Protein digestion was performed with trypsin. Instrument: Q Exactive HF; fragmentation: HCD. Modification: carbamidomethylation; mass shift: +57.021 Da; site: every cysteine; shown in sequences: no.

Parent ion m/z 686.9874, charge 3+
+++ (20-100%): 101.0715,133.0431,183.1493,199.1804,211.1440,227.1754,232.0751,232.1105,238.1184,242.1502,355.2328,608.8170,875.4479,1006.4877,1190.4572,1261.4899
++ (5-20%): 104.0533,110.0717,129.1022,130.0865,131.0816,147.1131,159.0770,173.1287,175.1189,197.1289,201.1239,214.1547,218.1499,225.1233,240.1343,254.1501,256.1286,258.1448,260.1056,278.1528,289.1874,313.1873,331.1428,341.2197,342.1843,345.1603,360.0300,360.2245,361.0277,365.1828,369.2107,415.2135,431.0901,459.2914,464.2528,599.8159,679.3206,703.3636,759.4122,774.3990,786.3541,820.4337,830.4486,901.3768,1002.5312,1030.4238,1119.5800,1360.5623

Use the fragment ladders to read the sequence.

A neutral mass of 2057.940 Da follows from the precursor at m/z 686.9874 with charge 3+.

Starting from water plus a proton (19.018), the y series reads from the C-terminus:
y1 147.1131: +128.0953 = K
y2 278.1528: +131.0397 = M
y3 415.2135: +137.0607 = H
y(n) 786.3541: +371.1406 = a gap (residues unknown)
y(n) 901.3768: +115.0227 = D
y(n) 1030.4238: +129.0470 = E
y(n) 1190.4572: +160.0334 = C(+57.02)
y(n) 1261.4899: +71.0327 = A
y(n) 1360.5623: +99.0724 = V
Subtract the last y ion from the whole peptide (MH+): 698.39 = a gap (residues unknown)

Series: b; read from: N-terminus; start: a proton (1.007):
b2 227.1754: +226.1681 = a mass that would fit L/I + L/I
b3 355.2328: +128.0574 = Q

Between the cleavages of b 355.2328 and y 1360.5623, by the precursor mass: 344.16 = a gap (residues unknown)

Partial sequence: (226.1681 Da)Q(344.16 Da)VACED(371.1406 Da)HMK.

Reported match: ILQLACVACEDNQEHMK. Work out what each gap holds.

- IL: calculated 226.168, observed 226.1681
- LAC(+57.02): calculated 344.152, observed 344.16
- NQE: calculated 371.144, observed 371.1406
The peptide's calculated mass is 2057.933 Da.

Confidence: near certain, 99%
Interpreted peaks: 101.0715: Imm-Q | 104.0533: Imm-M | 110.0717: Imm-H | 129.1022: y1-H2O | 130.0865: y1-NH3 | 133.0431: Imm-C(cam) | 147.1131: y1 | 199.1804: a2 | 227.1754: b2 | 278.1528: y2 | 313.1873: int(QLA) | 331.1428: int(ACV) | 345.1603: int(LAC) | 355.2328: b3 | 415.2135: y3 | 786.3541: y6 | 901.3768: y7 | 1030.4238: y8 | 1190.4572: y9 | 1261.4899: y10 | 1360.5623: y11
Apparently also in the isolation window: ASPIMTAEDVAAAK (2+), giving 159.0770: b2 | 218.1499: y2 | 256.1286: b3 | 289.1874: y3 | 360.2245: y4 | 369.2107: b4 | 459.2914: y5 | 703.3636: y7 | 774.3990: y8 | 875.4479: y9 | 1006.4877: y10